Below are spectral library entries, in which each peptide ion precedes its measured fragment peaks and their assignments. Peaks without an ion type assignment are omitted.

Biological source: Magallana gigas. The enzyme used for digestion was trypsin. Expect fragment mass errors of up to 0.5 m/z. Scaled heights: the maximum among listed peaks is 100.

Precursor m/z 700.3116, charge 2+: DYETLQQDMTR
(251.2 21%) [a2]
(276.2 13%) [y2]
(279.1 11%) [b2]
(407.2 13%) [y3]
(491.2 16%) [b4-18]
(509.2 17%) [b4]
(522.2 38%) [y4]
(561.3 32%) [y9^2]
(604.2 50%) [b5-18]
(605.3 18%) [b5-18 M+1]
(622.3 35%) [b5]
(623.2 12%) [b5 M+1]
(650.2 61%) [y5]
(651.3 14%) [y5 M+1]
(750.2 15%) [b6]
(778.4 100%) [y6]
(779.4 23%) [y6 M+1]
(878.4 20%) [b7]
(891.5 28%) [y7]
(892.5 13%) [y7 M+1]
(992.4 61%) [y8]
(993.4 28%) [b8]
(1121.5 13%) [y9]
Match probability: 99%

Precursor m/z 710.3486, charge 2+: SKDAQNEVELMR
(331.3 6%) [b3]
(419.3 7%) [y3]
(548.3 10%) [y4]
(647.3 14%) [y5]
(648.5 7%) [y5 M+1]
(701.6 100%) [prec-18^2]
(776.5 13%) [y6]
(890.4 17%) [y7]
(891.5 8%) [y7 M+1]
(1001.5 8%) [b9 or y8-17]
(1018.5 12%) [y8]
(1089.5 15%) [y9]
(1090.6 8%) [y9 M+1]
(1114.6 7%) [b10]
(1204.5 22%) [y10]
(1205.6 12%) [y10 M+1]
Match probability: 99%

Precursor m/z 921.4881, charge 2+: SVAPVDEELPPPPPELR
(611.4 5%) [y5]
(612.4 2%) [y5 M+1]
(680.3 3%) [b7-18]
(708.5 5%) [y6]
(709.5 2%) [y6 M+1]
(793.1 17%) [y14^2]
(805.6 9%) [y7]
(806.5 3%) [y7 M+1]
(809.4 8%) [b8-18]
(810.5 2%) [b8-18 M+1]
(827.5 4%) [b8]
(828.7 11%) [y15^2]
(902.6 100%) [y8]
(903.6 40%) [y8 M+1]
(940.5 9%) [b9]
(941.5 4%) [b9 M+1]
(1015.6 6%) [y9]
(1016.6 2%) [y9 M+1]
(1037.5 4%) [b10]
(1038.6 1%) [b10 M+1]
(1134.6 3%) [b11]
(1231.6 4%) [b12]
Match probability: 99%

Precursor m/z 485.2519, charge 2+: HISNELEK
(223.2 26%) [a2]
(251.2 27%) [b2]
(276.2 4%) [y2]
(389.3 7%) [y3]
(476.4 77%) [prec-18^2]
(581.2 10%) [b5]
(582.2 3%) [b5 M+1]
(632.3 5%) [y5]
(676.3 2%) [b6-18]
(694.3 10%) [b6]
(695.3 3%) [b6 M+1]
(719.4 100%) [y6]
(720.3 24%) [y6 M+1]
(823.4 15%) [b7]
(824.4 6%) [b7 M+1]
(832.4 23%) [y7]
(833.4 8%) [y7 M+1]
Match probability: 99%